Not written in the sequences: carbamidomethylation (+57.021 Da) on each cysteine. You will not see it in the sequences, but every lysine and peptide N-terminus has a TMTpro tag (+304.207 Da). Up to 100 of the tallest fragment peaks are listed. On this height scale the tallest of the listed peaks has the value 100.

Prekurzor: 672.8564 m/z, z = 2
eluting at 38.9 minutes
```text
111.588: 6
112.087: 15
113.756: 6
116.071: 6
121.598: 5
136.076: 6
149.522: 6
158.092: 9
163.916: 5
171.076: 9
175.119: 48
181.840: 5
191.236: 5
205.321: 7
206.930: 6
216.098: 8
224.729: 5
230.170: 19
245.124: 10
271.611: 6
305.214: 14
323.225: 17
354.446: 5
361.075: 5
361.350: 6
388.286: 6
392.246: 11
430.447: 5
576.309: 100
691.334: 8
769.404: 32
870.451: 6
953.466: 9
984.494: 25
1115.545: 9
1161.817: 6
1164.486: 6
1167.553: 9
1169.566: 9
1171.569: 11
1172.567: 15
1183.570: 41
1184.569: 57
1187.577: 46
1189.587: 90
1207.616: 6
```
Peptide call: SYVDTGGVSR
Reliability: almost certain
PTMs: only the fixed ones | Elemental formula: C51[13C]7H94N14[15N]2O20 | Monoisotopic mass: 1343.7006 Da | Share of listed intensity explained: 40% | Cleavages seen: 6 of 9 | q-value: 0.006 | Source protein: Formin-like protein 1 (FMNL1, O95466) | Precursor neutral mass: 1343.698 Da | Order not shown by the fragments: Y2-V3, V8-S9
Assignments: 112.087: imm(R-NH3); 136.076: imm(Y); 158.092: y1-NH3; 175.119: y1; 216.098: TGG internal; 245.124: y2-NH3; 305.214: whole tag; 392.246: b1; 576.309: y6; 691.334: y7; 769.404: b4; 870.451: b5; 953.466: y9; 984.494: b7

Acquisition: Sample from Homo sapiens. Protease: trypsin. For these measurements the instrument was Orbitrap Exploris 480 and fragmentation was done by HCD.